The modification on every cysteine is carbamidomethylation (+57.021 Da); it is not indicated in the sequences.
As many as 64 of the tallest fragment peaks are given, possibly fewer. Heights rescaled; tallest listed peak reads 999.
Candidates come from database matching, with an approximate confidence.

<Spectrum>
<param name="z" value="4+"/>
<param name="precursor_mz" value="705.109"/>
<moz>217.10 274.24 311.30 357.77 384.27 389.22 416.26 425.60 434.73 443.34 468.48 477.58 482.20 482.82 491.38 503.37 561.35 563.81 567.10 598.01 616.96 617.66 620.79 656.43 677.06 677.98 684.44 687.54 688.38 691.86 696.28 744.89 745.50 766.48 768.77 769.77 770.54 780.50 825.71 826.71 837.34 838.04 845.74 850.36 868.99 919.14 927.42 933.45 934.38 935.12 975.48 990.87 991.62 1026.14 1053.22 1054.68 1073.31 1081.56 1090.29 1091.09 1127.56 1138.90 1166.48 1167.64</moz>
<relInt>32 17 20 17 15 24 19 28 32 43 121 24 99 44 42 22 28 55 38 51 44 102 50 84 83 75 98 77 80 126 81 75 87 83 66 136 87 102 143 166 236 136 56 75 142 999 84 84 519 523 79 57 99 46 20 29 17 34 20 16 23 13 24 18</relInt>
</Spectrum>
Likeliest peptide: GHIGDSAETLYNALELEDTLGTKLEK - fairly high
Modifications: none | Theoretical neutral mass: 2816.4080 Da | Share of listed intensity explained: 29% | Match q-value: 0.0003 | Protein: Oligopeptidase F (NWMN_0870, A0A0H3KBV6) | Species: Staphylococcus aureus | Measured neutral mass: 2816.407 Da | Stretches of unproven order: G1-S6, A7-E8, Y11-N12, E15-K23, L24-K26
Labelled peaks:
mz,ion
389.22,y3
434.73,b9 2+
567.10,b6
656.43,b13-H2O 2+
684.44,y18 3+
688.38,y12 2+
744.89,y13 2+
780.50,y14 2+
850.36,b9-H2O
919.14,y16 2+
975.48,y17 2+
1026.14,y18 2+

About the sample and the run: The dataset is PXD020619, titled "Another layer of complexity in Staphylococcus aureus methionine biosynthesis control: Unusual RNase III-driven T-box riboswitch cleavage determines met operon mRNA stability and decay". This sample is of Staphylococcus aureus subsp. aureus str. Newman origin. Experimental condition: strain: Newman; material: cells; medium: chemically defined medium without methionine; treatment: methionine addition after methionine deprivation; dose: 10 mM methionine. The protease here was trypsin. Expect fragment mass errors of up to 0.5 m/z.